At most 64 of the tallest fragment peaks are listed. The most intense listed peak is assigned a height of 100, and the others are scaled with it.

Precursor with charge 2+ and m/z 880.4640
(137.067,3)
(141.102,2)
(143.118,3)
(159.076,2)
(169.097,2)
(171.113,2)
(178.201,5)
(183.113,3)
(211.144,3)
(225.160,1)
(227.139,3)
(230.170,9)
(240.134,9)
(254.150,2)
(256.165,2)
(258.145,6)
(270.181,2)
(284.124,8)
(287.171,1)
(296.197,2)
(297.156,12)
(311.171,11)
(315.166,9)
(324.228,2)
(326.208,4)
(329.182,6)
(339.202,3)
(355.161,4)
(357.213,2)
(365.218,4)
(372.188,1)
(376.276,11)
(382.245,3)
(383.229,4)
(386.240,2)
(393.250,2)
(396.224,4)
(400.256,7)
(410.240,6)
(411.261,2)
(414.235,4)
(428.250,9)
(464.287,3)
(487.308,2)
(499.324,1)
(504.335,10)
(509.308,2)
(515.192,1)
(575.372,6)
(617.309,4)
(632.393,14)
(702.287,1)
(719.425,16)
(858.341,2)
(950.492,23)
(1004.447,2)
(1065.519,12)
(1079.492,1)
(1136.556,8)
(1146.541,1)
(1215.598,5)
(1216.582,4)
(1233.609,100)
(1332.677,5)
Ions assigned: 141.102 is int. PA-CO | 143.118 is int. GL-CO | 159.076 is int. SA | 169.097 is int. PA | 171.113 is int. GL | 230.170 is whole tag | 240.134 is int. GLS-H2O | 258.145 is int. GLS | 270.181 is b3 | 284.124 is int. PAD | 329.182 is int. GLSA | 339.202 is b4-H2O | 355.161 is int. PADA | 357.213 is b4 | 376.276 is y1 | 400.256 is a5 | 410.240 is b5-H2O | 428.250 is b5 | 487.308 is y2-NH3 | 504.335 is y2 | 509.308 is b6-H2O | 515.192 is int. PADAC[+57.0215] | 575.372 is y3 | 617.309 is y10^2 | 632.393 is y4 | 719.425 is y5 | 950.492 is y7 | 1065.519 is y8 | 1136.556 is y9 | 1215.598 is y10-H2O | 1216.582 is y10-NH3 | 1233.609 is y10 | 1332.677 is y11
Candidate peptides:
1. VGLSAVPADAC[+57.0215]SGAQK[+229.1629]	very high, 99%
Modified residues: carbamidomethylation on C11 and a TMT 6/10/11-plex tag on K16
Molecular formula: C71[13C]4H127N20[15N]O25S
Calculated monoisotopic mass: 1758.9137 Da
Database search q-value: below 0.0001
Protein: N-acylneuraminate cytidylyltransferase (Cmas, Q99KK2)
Residues: 382-397
Protein's organism: Mus musculus
Measured neutral mass: 1758.913 Da
Order taken from the database: V1-L3, A10-C11

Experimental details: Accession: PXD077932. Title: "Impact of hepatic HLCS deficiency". The sample was sourced from Mus musculus. Study of how liver-specific loss of the biotin ligase Hlcs, which removes all biotin-dependent carboxylation, changes the liver proteome. Livers of 24 h fasted Hlcs floxed mice injected with eGFP (control) or iCre virus were pooled in one TMT 10-plex set and fractionated into 24 fractions. Sample conditions: run type: fraction series; material: liver; genotype: Hlcs floxed; time: 24 h fasted; tmt mix: eGFP-injected control and iCre-injected Hlcs liver knockout; fraction: 20. Proteins were digested with trypsin. Measured on Orbitrap Fusion Lumos (HCD).